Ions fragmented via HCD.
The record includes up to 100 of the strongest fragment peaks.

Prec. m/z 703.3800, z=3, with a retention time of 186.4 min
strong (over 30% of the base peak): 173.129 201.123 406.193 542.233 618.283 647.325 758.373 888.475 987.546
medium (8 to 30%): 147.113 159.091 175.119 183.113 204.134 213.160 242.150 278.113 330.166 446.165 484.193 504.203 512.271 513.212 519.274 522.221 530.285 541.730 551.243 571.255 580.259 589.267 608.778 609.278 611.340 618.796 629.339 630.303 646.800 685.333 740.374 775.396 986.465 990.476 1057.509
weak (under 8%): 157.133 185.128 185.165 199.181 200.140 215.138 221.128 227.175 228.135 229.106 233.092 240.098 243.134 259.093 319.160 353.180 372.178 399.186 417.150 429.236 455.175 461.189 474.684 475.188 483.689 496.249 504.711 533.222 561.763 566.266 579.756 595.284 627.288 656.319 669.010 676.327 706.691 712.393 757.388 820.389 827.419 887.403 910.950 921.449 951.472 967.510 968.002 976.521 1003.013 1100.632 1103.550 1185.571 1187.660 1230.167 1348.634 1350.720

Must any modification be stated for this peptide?
Yes. Modification(s): deamidation on N17.

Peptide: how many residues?
19 residues long.

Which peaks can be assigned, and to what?
y1 +K	147.113
y2 +G	204.134
y3 +N(deam)	319.160
y4 +S	406.193
y5 +L	519.274
y6 +Q	647.325
y7 +Q	775.396
y8 +I	888.475
y9 +V	987.546
y10 +I	1100.632
y11 +S	1187.660
y12 +Y	1350.720
y13++ +E	740.374
b2 +TV	201.123
b5 +TDL	530.285
b6 +V	629.339
b8 +EY	921.449
y6-NH3	630.303
y7-H2O	757.388
y7-NH3	758.373
b2-H2O	183.113
b4-H2O	399.186
b5-H2O	512.271
b6-H2O	611.340
b9-H2O	990.476
b10-H2O	1103.550
a2	173.129
LV-CO internal	185.165
LV internal	213.160
IQ internal	242.150
TDL internal	330.166
VTDL internal	429.236

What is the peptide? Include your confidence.
- TVTDLVEYSIVIQQLSN(deam)GK - 90%

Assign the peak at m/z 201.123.
m/z 201.123 corresponds to b2, i.e. the first 2 residues (TV), charge 1+.

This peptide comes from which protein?
Dolichyl-diphosphooligosaccharide--protein glycosyltransferase 48 kDa subunit (DDOST, P39656), residues 326 to 344.